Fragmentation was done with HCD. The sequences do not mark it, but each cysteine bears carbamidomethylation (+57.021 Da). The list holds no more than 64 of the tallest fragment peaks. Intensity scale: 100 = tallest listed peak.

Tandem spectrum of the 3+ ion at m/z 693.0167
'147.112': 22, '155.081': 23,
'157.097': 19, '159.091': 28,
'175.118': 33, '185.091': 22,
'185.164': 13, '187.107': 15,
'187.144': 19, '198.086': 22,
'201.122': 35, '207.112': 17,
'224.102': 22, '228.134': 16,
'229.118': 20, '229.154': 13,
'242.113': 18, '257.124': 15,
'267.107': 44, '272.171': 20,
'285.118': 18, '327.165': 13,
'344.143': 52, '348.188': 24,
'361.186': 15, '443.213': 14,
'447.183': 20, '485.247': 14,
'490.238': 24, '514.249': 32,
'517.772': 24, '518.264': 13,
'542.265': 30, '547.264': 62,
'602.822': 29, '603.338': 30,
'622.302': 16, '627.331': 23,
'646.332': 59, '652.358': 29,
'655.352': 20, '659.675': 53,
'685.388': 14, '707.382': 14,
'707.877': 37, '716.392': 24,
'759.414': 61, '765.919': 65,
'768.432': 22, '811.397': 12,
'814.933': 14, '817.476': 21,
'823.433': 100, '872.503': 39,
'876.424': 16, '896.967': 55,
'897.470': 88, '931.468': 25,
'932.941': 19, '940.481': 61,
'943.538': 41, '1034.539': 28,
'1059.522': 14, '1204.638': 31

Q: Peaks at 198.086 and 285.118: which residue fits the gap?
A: The interval measures 87.032 and matches serine (S), residue mass 87.032.

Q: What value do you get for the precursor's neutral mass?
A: Take the m/z, subtract 1.00728, multiply what remains by 3, and you get 2076.028 Da.

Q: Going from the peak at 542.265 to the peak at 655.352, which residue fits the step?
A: Gap of 113.087 observed, consistent with residue mass 113.084 for leucine or isoleucine (L/I).

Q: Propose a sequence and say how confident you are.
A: [Carbamyl]-GPSFDVQVGLHELLGHGSGK
How sure: 99%

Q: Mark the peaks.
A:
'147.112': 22 y1, '155.081': 23 ?,
'157.097': 19 int. VG, '159.091': 28 ?,
'175.118': 33 ?, '185.091': 22 int. PS,
'185.164': 13 ?, '187.107': 15 y2-NH3,
'187.144': 19 ?, '198.086': 22 b2,
'201.122': 35 ?, '207.112': 17 ?,
'224.102': 22 ?, '228.134': 16 int. VQ,
'229.118': 20 ?, '229.154': 13 ?,
'242.113': 18 ?, '257.124': 15 a3,
'267.107': 44 b3-H2O, '272.171': 20 ?,
'285.118': 18 b3, '327.165': 13 ?,
'344.143': 52 ?, '348.188': 24 y4,
'361.186': 15 ?, '443.213': 14 ?,
'447.183': 20 int. PSFD, '485.247': 14 y5,
'490.238': 24 ?, '514.249': 32 ?,
'517.772': 24 y10 2+, '518.264': 13 ?,
'542.265': 30 y6, '547.264': 62 ?,
'602.822': 29 y12 2+, '603.338': 30 ?,
'622.302': 16 ?, '627.331': 23 ?,
'646.332': 59 ?, '652.358': 29 y13 2+,
'655.352': 20 y7, '659.675': 53 y19 3+,
'685.388': 14 ?, '707.382': 14 y14-H2O 2+,
'707.877': 37 y14-NH3 2+, '716.392': 24 y14 2+,
'759.414': 61 ?, '765.919': 65 y15 2+,
'768.432': 22 y8, '811.397': 12 ?,
'814.933': 14 ?, '817.476': 21 ?,
'823.433': 100 y16 2+, '872.503': 39 ?,
'876.424': 16 ?, '896.967': 55 y17 2+,
'897.470': 88 y9, '931.468': 25 y18-H2O 2+,
'932.941': 19 ?, '940.481': 61 y18 2+,
'943.538': 41 ?, '1034.539': 28 y10,
'1059.522': 14 ?, '1204.638': 31 y12